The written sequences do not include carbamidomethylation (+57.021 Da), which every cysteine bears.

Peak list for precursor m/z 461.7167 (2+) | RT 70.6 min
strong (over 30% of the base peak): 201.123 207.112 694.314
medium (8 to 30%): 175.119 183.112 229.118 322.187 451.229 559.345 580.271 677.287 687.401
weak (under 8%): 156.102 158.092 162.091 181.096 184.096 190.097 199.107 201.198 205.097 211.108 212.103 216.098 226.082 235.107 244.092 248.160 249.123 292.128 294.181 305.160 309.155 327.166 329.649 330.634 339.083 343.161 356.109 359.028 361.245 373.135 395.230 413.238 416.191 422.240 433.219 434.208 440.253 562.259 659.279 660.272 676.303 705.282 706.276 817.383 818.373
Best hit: DLNEEFR
Match confidence: high
Competing matches: none
Modified residues: none; Molecular formula: C39H59N11O15; Mass error: -0.4 ppm; Matched intensity: 66%; Backbone bonds with an ion: 5 of 6; Source protein: DNA-directed RNA polymerase subunit beta (rpoB, Q51561); Organism: Pseudomonas aeruginosa; Residues the ladder does not order: D1-L2
Marked peaks: 158.092 y1-NH3; 175.119 y1; 201.123 a2; 211.108 b2-H2O; 216.098 int(NE-CO); 226.082 int(NE-H2O); 229.118 b2; 244.092 int(NE); 305.160 y2-NH3; 322.187 y2; 343.161 b3; 373.135 int(NEE); 433.219 y3-H2O; 451.229 y3; 562.259 y4-H2O; 580.271 y4; 676.303 y5-H2O; 677.287 y5-NH3; 694.314 y5
Likely also present: SFGAPTITK (2+), giving 235.107 b2; 248.160 y2; 292.128 b3; 361.245 y3; 559.345 y5; 687.401 y7

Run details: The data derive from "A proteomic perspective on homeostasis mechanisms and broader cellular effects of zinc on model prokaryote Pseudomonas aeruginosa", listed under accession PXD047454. organism=Pseudomonas aeruginosa PAO1. Recorded for this sample: material: cells; medium: M9 minimal medium; time: 16 h (mid-log phase). The protease used was trypsin. Acquisition instrument: Q Exactive.